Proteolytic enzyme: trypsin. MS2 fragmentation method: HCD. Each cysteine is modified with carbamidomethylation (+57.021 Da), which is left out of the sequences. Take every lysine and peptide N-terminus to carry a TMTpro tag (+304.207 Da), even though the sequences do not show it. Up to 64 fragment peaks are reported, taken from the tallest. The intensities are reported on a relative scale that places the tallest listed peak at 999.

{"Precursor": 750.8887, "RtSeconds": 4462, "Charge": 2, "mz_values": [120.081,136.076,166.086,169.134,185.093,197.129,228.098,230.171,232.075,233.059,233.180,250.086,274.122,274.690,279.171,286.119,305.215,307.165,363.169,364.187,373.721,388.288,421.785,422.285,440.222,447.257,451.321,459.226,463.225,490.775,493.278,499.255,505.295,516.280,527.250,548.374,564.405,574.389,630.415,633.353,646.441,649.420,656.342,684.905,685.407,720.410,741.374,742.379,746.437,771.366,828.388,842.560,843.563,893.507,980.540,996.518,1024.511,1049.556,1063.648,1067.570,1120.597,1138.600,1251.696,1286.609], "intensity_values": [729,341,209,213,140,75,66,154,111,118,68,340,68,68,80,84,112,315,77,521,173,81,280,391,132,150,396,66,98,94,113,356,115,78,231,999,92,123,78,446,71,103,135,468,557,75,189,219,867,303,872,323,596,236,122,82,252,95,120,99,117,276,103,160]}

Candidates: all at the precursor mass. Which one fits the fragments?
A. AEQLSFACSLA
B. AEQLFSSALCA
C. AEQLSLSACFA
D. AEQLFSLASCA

Best fit: B
Matched b and y ion counts: 4 for A, 10 for B, 3 for C and 7 for D.

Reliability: very high
What each peak is: {"120.08": "imm. F", "232.08": "y2-H2O", "250.09": "y2", "305.22": "cleaved tag", "363.17": "y3", "505.30": "b2", "633.35": "b3", "742.38": "precursor-NH3²⁺", "746.44": "b4", "893.51": "b5", "980.54": "b6", "1049.56": "b7-H2O", "1067.57": "b7", "1120.60": "b8-H2O", "1138.60": "b8", "1251.70": "b9"}